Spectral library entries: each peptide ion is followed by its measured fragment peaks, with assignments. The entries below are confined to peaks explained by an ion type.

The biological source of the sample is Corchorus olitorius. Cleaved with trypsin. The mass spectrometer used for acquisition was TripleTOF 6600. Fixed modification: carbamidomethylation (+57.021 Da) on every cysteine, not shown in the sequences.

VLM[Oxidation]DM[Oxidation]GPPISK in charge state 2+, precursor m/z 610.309
213.1629 372 b2
234.1422 434 y2
444.2975 310 y4
472.2288 314 y9-CH4SO++
475.2099 310 b4
504.2355 809 y9++
541.3332 933 y5
560.7682 186 y10++
598.3441 190 y6
796.4060 248 y8-CH4SO
860.3929 946 y8
943.4601 999 y9-CH4SO
986.4415 310 b9
1007.4774 736 y9
Confidence: 0.99

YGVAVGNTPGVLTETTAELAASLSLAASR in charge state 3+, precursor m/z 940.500
262.1446 80 y2
490.2473 190 b5
517.3000 187 y5
530.3131 107 y11++
547.2955 187 b6
604.3625 173 y6
717.4540 243 y7
745.3522 187 b8-NH3
762.3563 135 b8
804.4479 290 y8
875.5114 999 y9
946.5395 757 y10
1015.5429 243 b11
1059.6183 297 y11
1111.5710 81 b12-NH3
1165.6237 80 y24++
1188.6509 111 y12
1212.6462 215 b13-NH3
1461.7869 80 y15
Confidence: 0.99

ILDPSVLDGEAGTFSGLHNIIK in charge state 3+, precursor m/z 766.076
213.0911 122 int(DP)
227.1729 184 b2
260.2026 197 y2
266.1458 77 int(PSV-H2O)
282.1071 216 int(DPS-H2O)
284.1645 122 int(PSV)
300.1174 198 int(DPS)
342.2016 309 b3
365.1948 89 int(LHN)
487.3109 111 y4
624.3695 186 y5
779.9110 110 y15++
794.4894 216 y7
881.5122 329 y8
885.9977 86 y17++
1028.5753 240 y9
1129.6104 96 y10
1186.6649 452 y11
1257.7124 340 y12
1258.7356 96 y12 isotope
1386.7374 145 y13
1443.7744 999 y14
1558.7704 248 y15
1671.8949 80 y16
1954.9954 291 y19
2070.0740 205 y20
Confidence: 0.99